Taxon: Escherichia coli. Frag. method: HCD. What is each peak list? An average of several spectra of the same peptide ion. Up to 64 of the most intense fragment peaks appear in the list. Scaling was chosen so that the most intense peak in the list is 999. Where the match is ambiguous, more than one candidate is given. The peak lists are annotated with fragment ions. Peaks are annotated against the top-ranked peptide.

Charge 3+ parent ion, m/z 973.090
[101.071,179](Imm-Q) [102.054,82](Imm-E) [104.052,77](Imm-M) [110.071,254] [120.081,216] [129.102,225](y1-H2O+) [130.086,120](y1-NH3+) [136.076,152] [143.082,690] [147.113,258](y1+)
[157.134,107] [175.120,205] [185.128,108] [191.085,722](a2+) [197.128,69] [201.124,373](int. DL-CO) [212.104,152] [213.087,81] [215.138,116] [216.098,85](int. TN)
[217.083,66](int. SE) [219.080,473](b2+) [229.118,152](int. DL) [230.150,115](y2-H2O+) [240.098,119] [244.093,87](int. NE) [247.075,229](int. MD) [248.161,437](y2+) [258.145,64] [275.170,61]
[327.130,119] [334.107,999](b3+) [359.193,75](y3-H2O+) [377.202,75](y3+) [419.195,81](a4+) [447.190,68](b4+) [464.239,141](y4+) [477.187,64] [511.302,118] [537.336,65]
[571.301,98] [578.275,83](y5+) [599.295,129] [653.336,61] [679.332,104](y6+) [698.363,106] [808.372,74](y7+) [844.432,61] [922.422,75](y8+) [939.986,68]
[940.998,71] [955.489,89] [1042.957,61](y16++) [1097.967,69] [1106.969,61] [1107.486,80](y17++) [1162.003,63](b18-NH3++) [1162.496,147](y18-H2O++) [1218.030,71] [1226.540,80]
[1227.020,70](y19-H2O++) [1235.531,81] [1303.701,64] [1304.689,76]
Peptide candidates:
1. SMDLEQEC(hex)EQLREELNETNSETK (firm)
Modified residues: a hexose on C8
Chemical formula: C115H189N31O53S2
Calculated monoisotopic mass: 2916.2488 Da
Matched intensity: 60%
From protein: DNA-directed RNA polymerase subunit beta' (rpoC, P0A8T7)
Position in protein: 191-213
Taxon: Escherichia coli
Order not fixed by the main ion series: S1-M2, E5-Q6, C8-L15